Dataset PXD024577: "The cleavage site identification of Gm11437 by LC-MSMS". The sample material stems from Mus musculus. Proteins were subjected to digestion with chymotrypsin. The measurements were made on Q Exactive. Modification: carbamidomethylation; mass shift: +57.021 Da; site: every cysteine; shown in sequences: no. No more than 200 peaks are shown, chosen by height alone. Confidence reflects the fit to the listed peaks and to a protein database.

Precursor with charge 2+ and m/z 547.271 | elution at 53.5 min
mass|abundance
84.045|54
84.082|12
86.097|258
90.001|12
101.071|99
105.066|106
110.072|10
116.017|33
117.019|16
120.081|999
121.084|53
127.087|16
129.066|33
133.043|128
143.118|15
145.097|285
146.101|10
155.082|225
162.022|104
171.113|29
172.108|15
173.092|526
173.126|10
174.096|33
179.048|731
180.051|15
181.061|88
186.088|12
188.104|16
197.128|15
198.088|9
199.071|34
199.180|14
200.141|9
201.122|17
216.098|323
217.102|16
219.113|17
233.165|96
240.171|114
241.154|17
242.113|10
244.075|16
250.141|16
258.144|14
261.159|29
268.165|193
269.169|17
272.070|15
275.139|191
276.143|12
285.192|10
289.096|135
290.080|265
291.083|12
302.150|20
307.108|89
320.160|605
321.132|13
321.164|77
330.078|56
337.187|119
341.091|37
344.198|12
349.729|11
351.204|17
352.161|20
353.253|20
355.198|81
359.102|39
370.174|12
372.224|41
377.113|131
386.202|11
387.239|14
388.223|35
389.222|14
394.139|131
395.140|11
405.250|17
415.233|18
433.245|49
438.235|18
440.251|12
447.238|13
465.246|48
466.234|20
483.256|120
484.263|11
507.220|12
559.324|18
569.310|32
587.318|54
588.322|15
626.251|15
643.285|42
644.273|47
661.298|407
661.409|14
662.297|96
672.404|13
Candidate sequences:
- TAFLPGISQC - confident
Calculated monoisotopic mass: 1092.5274 Da
Share of listed intensity explained: 81%
Bonds covered: 7 of 9
Source protein: Uncharacterized protein C17orf78 homolog (Gm11437, Q5QR91)
Position in protein: 131-140
Protein's organism: Mus musculus
Measured neutral mass: 1092.527 Da
Termini: one end was not made by the enzyme
Fragment matches: {"84.045": "Q-NH3 immonium", "86.097": "L/I immonium", "101.071": "Q immonium", "120.081": "F immonium", "121.084": "F immonium M+1", "133.043": "C(cam) immonium", "143.118": "internal GI-CO", "145.097": "a2", "146.101": "a2 M+1", "155.082": "b2-H2O", "171.113": "internal GI", "173.092": "b2", "174.096": "b2 M+1", "179.048": "y1", "180.051": "y1 M+1", "188.104": "internal SQ-CO", "198.088": "internal SQ-H2O", "201.122": "internal IS", "216.098": "internal SQ", "217.102": "internal SQ M+1", "219.113": "internal AF", "233.165": "internal FL-CO", "258.144": "internal GIS", "261.159": "internal FL", "268.165": "internal LPG", "269.169": "internal LPG M+1", "289.096": "y2-H2O", "290.080": "y2-NH3", "291.083": "y2-NH3 M+1", "302.150": "b3-H2O", "307.108": "y2", "320.160": "b3", "321.164": "b3 M+1", "355.198": "internal PGIS", "377.113": "y3-NH3", "386.202": "internal GISQ", "394.139": "y3", "395.140": "y3 M+1", "405.250": "a4", "415.233": "b4-H2O", "433.245": "b4", "483.256": "internal PGISQ", "484.263": "internal PGISQ M+1", "507.220": "y4", "559.324": "a6", "569.310": "b6-H2O", "587.318": "b6", "588.322": "b6 M+1", "643.285": "y6-H2O", "644.273": "y6-NH3", "661.298": "y6", "662.297": "y6 M+1"}